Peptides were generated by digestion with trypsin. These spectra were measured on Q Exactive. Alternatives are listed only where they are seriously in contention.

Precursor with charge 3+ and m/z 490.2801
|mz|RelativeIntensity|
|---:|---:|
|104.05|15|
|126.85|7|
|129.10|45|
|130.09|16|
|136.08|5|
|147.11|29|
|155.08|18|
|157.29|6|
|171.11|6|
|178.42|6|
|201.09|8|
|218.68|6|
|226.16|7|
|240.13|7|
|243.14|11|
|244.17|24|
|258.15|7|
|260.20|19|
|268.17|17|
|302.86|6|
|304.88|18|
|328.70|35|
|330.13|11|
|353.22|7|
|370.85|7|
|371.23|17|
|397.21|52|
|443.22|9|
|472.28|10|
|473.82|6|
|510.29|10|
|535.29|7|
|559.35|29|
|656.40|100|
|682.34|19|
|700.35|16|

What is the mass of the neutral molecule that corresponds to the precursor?
Multiplying (m/z − 1.00728) by 3 gives a neutral mass of 1467.818 Da.

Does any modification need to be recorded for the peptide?
The answer is no.

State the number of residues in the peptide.
It has 13 residues.

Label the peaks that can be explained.
y6 (656.40) | internal-PGIE (397.21) | y1-H2O (129.10) | y6²⁺ (328.70) | y1 (147.11) | y5 (559.35) | b6-H2O (682.34) | y2 (260.20) | internal-PG (155.08) | y3-H2O (371.23) | internal-IPG (268.17) | b6 (700.35) | y1-NH3 (130.09) | internal-AEE (330.13) | internal-EL (243.14) | internal-PGIEL (510.29) | internal-AEEL (443.22) | internal-AE (201.09) | b2-H2O (240.13) | b2 (258.15) | internal-GI (171.11)

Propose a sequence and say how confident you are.
EKAEELIPGIELK [99%]

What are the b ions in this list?
b2 and b6.

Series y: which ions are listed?
y1, y2, y5 and y6.

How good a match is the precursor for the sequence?
Calculation gives m/z 490.2801, hence an error of 0.0 ppm.